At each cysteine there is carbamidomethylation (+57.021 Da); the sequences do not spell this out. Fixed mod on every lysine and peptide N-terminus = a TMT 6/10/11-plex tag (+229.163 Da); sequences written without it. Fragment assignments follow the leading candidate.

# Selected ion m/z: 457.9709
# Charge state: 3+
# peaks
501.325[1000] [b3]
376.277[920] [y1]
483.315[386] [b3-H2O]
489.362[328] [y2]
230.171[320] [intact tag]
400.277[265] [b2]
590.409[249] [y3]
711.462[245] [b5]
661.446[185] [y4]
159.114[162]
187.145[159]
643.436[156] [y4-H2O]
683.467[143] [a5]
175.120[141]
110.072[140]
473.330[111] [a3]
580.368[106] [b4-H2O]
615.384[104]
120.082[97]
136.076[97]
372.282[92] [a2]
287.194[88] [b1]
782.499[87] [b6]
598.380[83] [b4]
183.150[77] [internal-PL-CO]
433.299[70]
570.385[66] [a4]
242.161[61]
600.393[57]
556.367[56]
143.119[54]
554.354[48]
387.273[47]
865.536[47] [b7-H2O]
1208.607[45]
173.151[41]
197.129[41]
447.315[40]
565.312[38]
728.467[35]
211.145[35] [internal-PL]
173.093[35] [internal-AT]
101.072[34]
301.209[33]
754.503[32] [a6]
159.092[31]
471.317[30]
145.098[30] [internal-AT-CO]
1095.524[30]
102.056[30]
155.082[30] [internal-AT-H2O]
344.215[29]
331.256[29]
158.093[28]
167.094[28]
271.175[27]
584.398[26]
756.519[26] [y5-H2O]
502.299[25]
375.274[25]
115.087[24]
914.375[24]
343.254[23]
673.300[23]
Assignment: GLTPLATIK
Confidence: very high, 99%
Chemical formula: C58[13C]8H116N12[15N]2O16
Monoisotopic mass: 1370.8903 Da
Precursor mass error: +0.4 ppm
Matched intensity: 72%
Bond coverage: 8 of 8
Species: Cupriavidus necator
Precursor neutral mass: 1370.891 Da
Stretches of unproven order: none

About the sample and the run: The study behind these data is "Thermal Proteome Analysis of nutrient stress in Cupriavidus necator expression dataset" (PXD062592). The sample under study is from Cupriavidus necator H16. Sample details: strain: H16; material: cells. Protease for the digest: trypsin. Mass spectrometer: Q Exactive. Fragment peaks have been charge-reduced to 1+ wherever their charge could be determined.